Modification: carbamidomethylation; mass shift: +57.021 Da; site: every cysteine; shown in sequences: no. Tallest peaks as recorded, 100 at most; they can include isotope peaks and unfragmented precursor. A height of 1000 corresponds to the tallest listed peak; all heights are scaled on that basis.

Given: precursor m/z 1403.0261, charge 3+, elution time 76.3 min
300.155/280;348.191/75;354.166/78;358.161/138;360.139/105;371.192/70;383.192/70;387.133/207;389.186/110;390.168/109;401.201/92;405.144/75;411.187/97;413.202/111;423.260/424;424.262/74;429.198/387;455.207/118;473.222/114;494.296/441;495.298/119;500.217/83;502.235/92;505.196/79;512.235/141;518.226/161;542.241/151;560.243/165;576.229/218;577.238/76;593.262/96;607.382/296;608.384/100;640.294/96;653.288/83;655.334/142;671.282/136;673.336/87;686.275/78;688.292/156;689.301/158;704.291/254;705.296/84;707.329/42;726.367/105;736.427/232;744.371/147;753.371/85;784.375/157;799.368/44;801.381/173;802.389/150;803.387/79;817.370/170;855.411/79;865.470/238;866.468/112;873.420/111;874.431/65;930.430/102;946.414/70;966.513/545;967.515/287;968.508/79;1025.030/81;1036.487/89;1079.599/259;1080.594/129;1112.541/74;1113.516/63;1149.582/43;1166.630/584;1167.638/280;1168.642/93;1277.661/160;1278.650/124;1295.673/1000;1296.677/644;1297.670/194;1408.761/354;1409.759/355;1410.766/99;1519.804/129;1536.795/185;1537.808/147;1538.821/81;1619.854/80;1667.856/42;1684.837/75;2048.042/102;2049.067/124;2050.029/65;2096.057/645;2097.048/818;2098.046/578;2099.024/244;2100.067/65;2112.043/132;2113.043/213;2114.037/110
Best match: no confident match

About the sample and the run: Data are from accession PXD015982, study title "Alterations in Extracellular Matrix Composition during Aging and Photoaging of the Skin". The analysed material came from Homo sapiens. Sample details: material: skin, inner arm (sun-protected). Proteolytic enzyme: trypsin. The instrument was LTQ Orbitrap Velos.